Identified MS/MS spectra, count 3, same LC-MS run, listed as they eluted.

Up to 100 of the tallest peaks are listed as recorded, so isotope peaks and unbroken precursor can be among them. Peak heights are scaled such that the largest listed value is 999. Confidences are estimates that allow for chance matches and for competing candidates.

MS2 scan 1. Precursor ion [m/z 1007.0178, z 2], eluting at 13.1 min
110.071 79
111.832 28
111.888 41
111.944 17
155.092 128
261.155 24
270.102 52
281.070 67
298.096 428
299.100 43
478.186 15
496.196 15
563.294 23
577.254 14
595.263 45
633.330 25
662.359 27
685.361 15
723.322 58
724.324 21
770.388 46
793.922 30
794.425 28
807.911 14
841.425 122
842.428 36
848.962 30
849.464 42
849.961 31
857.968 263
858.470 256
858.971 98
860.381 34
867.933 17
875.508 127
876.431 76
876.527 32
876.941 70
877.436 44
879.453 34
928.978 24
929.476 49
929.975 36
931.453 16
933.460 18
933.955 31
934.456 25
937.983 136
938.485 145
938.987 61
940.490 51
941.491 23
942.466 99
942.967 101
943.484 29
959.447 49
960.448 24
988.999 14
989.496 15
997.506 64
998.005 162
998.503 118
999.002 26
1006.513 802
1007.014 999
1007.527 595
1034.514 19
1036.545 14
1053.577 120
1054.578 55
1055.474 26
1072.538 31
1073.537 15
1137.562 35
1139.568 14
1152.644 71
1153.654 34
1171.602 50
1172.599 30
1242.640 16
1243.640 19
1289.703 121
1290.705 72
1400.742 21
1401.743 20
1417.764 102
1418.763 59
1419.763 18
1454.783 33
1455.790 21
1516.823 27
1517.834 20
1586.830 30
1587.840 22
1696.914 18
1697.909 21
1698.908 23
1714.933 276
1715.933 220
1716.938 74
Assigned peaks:
mz,ion
110.071,immonium H
261.155,y2
270.102,a2
298.096,b2
299.100,b2 isotope
478.186,b4-H2O
496.196,b4
563.294,internal-PTVQH
577.254,b5-H2O
595.263,b5
633.330,y5
662.359,internal-PTVQHV
723.322,b6
724.324,b6 isotope
770.388,y6
841.425,y7
842.428,y7 isotope
848.962,y15-H2O++
849.464,y15-H2O++ isotope
849.961,y15-H2O++ 2nd isotope
857.968,y15++
858.470,y15++ isotope
858.971,y15++ 2nd isotope
860.381,b7
867.933,b15-NH3++
876.431,b15++
928.978,y16-H2O++
929.476,y16-NH3++
929.975,y16-NH3++ isotope
931.453,a8
933.460,b16++
933.955,b16++ isotope
934.456,b16++ 2nd isotope
937.983,y16++
938.485,y16++ isotope
938.987,y16++ 2nd isotope
940.490,y8
941.491,y8 isotope
959.447,b8
960.448,b8 isotope
997.506,parent-H2O++
998.005,parent-NH3++
998.503,parent-NH3++ isotope
999.002,parent-NH3++ 2nd isotope
1006.513,parent++
1007.014,parent++ isotope
1036.545,y9-NH3
1053.577,y9
1054.578,y9 isotope
1072.538,b9
1073.537,b9 isotope
1152.644,y10
1153.654,y10 isotope
1171.602,b10
1172.599,b10 isotope
1242.640,b11
1243.640,b11 isotope
1289.703,y11
1290.705,y11 isotope
1400.742,y12-NH3
1401.743,y12-NH3 isotope
1417.764,y12
1418.763,y12 isotope
1419.763,y12 2nd isotope
1516.823,y13
1517.834,y13 isotope
1696.914,y15-H2O
1697.909,y15-NH3
1698.908,y15-NH3 isotope
1714.933,y15
1715.933,y15 isotope
1716.938,y15 2nd isotope
Possible peptides:
#1 HC[Carbamidomethyl]PTVQHVLVAHRTDNK as its M+1 isotope (very high)
Chemical formula: C85H138N30O25S | Backbone bonds with an ion: 13 of 16 | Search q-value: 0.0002

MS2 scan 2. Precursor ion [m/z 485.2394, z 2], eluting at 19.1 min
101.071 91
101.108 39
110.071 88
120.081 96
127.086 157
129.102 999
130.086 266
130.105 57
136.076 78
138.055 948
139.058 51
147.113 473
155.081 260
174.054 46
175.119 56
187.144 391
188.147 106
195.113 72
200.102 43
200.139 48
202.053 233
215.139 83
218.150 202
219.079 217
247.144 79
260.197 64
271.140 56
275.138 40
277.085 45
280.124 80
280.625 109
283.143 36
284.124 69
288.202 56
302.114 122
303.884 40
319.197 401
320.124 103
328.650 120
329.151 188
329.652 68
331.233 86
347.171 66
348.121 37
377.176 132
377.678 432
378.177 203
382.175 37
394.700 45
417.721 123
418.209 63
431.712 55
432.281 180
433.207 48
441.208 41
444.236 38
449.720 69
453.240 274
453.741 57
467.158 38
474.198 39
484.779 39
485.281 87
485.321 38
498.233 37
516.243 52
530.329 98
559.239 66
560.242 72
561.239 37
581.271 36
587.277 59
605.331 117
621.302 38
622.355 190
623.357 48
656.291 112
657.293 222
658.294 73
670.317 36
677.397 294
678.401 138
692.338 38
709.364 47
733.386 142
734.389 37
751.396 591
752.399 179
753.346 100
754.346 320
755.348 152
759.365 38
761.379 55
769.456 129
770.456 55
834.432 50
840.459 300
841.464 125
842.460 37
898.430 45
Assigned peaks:
mz,ion
101.108,immonium K
129.102,y1-H2O
130.086,y1-NH3
130.105,y1-H2O isotope
147.113,y1
155.081,b2-CH4SO
200.139,y2-H2O
218.150,y2
219.079,b2
284.124,b3-CH4SO
319.197,y3
320.124,a3
348.121,b3
417.721,y7-CH4SO++
432.281,y4
433.207,internal-EW[Trp->Kynurenin]I
441.208,y7-NH3++
449.720,y7++
453.240,parent-CH4SO++
453.741,parent-CH4SO++ isotope
467.158,internal-M[Oxidation]EW[Trp->Kynurenin]
474.198,b4-CH4SO
605.331,y5-NH3
622.355,y5
623.357,y5 isotope
733.386,y6-H2O
734.389,y6-H2O isotope
751.396,y6
752.399,y6 isotope
759.365,b7-CH4SO
834.432,y7-CH4SO
898.430,y7
Possible peptides:
#1 AM[Oxidation]EW[Trp->Kynurenin]ITAK (high)
Chemical formula: C42H68N10O14S | Backbone bonds with an ion: 7 of 7 | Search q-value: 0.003

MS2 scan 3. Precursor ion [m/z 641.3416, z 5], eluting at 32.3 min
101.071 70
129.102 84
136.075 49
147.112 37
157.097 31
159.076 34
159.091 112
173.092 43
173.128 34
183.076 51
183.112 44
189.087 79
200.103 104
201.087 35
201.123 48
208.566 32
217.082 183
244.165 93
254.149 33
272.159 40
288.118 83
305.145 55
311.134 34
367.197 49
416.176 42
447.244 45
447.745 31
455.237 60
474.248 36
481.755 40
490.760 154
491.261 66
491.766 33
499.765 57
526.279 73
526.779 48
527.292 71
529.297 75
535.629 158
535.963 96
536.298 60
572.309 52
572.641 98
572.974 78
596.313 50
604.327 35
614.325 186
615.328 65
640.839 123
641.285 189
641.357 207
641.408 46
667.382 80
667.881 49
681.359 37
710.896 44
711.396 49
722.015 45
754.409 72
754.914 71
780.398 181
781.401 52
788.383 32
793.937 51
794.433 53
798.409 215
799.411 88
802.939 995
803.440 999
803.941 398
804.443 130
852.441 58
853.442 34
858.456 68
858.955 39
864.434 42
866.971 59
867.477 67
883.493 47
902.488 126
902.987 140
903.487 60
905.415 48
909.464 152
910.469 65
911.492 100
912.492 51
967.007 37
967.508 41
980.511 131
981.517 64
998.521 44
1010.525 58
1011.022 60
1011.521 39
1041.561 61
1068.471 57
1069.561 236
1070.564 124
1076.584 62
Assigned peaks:
mz,ion
101.071,immonium Q
129.102,y1-H2O
147.112,y1
159.076,internal-SA
173.092,internal-EA-CO
173.128,internal-SL-CO
183.076,internal-EA-H2O
183.112,internal-SL-H2O
189.087,internal-ST
200.103,internal-AQ
201.087,internal-EA
201.123,internal-SL
217.082,internal-ES
244.165,y2
254.149,internal-LSA-H2O
272.159,internal-LSA
288.118,internal-SEA
416.176,internal-SEAQ
447.244,b8-H2O++
447.745,b8-H2O++ isotope
490.760,b9-H2O++
491.261,b9-H2O++ isotope
491.766,b9-H2O++ 2nd isotope
499.765,b9++
526.279,b10-H2O++
526.779,b10-H2O++ isotope
527.292,b4
529.297,y5
535.629,y16+++
535.963,y16+++ isotope
536.298,y16+++ 2nd isotope
596.313,b5-H2O
614.325,b5
615.328,b5 isotope
667.382,y13++
667.881,y13++ isotope
710.896,y14++
711.396,y14++ isotope
754.409,y15++
754.914,y15++ isotope
780.398,b7-H2O
781.401,b7-H2O isotope
793.937,y16-H2O++
794.433,y16-H2O++ isotope
798.409,b7
799.411,b7 isotope
802.939,y16++
803.440,y16++ isotope
803.941,y16++ 2nd isotope
804.443,y16++ 3rd isotope
858.456,y17-NH3++
858.955,y17-NH3++ isotope
866.971,y17++
867.477,y17++ isotope
883.493,a8
902.488,y18++
902.987,y18++ isotope
903.487,y18++ 2nd isotope
911.492,b8
912.492,b8 isotope
967.007,y19++
967.508,y19++ isotope
980.511,b9-H2O
981.517,b9-H2O isotope
998.521,b9
1010.525,y20++
1011.022,y20++ isotope
1011.521,y20++ 2nd isotope
1041.561,a10
1069.561,b10
1070.564,b10 isotope
Possible peptides:
#1 RLQESPSLSALSEAQPSSPARPSAPKPSTPK as its M+1 isotope (very high)
Chemical formula: C137H229N41O47 | Backbone bonds with an ion: 17 of 30 | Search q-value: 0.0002

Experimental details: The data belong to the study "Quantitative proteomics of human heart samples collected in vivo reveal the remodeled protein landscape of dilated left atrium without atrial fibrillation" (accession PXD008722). Sample origin: Homo sapiens. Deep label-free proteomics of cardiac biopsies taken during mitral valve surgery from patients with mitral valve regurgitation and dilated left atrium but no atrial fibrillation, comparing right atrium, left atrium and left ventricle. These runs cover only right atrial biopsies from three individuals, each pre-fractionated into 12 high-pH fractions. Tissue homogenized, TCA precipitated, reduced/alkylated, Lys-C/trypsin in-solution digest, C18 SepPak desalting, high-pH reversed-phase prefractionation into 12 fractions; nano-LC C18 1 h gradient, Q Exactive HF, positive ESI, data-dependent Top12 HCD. Sample conditions: material: right atrium biopsy; clinical group: mitral valve regurgitation; fraction: 9. Peptides were produced with trypsin as the protease. Peptide fragmentation: HCD.